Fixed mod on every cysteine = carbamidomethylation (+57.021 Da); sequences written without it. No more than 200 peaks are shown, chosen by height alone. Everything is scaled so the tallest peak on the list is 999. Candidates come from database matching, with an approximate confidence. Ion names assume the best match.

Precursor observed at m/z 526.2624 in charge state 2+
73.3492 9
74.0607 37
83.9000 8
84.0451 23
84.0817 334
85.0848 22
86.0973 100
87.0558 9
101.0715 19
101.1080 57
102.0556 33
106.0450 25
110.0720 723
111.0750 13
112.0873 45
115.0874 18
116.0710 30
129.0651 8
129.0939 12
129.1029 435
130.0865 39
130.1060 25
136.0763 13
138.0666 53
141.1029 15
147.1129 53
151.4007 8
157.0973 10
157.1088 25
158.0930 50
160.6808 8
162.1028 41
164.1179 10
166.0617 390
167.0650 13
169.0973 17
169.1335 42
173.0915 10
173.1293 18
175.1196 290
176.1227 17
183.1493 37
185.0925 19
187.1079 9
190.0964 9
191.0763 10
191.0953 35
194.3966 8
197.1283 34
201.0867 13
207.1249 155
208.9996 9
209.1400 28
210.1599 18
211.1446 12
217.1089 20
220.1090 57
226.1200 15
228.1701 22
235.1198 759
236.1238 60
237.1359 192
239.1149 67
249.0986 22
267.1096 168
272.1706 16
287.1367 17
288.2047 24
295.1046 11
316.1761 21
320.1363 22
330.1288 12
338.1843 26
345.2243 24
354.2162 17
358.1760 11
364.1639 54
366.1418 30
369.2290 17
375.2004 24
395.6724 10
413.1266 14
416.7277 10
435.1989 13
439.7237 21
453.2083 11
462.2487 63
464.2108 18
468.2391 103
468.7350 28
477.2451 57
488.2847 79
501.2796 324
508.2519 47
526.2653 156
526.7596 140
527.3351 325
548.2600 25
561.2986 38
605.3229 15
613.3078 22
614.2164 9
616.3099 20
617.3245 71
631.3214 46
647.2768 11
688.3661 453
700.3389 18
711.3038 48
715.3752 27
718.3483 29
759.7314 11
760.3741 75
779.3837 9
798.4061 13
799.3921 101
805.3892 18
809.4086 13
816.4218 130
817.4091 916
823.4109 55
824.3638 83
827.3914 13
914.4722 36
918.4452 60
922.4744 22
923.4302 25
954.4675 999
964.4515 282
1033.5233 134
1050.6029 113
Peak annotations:
  175.12 y1 +R
  375.20 y3 +AE
  488.28 y4 +L
  617.32 y5 +E
  688.37 y6 +A
  817.41 y7 +E
  954.47 y8 +H
  235.12 b2 +PH
  364.16 b3 +E
  435.20 b4 +A
  157.11 y1-H2O
  158.09 y1-NH3
  287.14 y2-NH3
  358.18 y3-NH3
  799.39 y7-H2O
  468.74 y8-H2O(2+)
  217.11 b2-H2O
  207.12 a2
  526.27 precursor(2+)
  173.09 EA-CO internal
  201.09 EA internal
  239.11 HE-CO internal
  249.10 HE-H2O internal
  267.11 HE internal
  330.13 EAE internal
  84.05 imm. E-H2O
  86.10 imm. L/I
  102.06 imm. E
  110.07 imm. H
  112.09 imm. R-NH3
  111.08 imm. H M+1
  176.12 y1 M+1
  236.12 b2 M+1
Candidate: PHEAELAER
Probability: 99%
Theoretical neutral mass: 1050.5094 Da | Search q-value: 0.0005 | Protein's organism: Streptomyces rimosus | Order not shown by the fragments: A7-E8

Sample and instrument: Material from Streptomyces rimosus subsp. rimosus was analysed. Conditions of this sample: material: cells. Proteins were digested with trypsin. Spectra from Q Exactive HF. Fragment m/z values are singly charged equivalents where a charge could be assigned, and as recorded otherwise.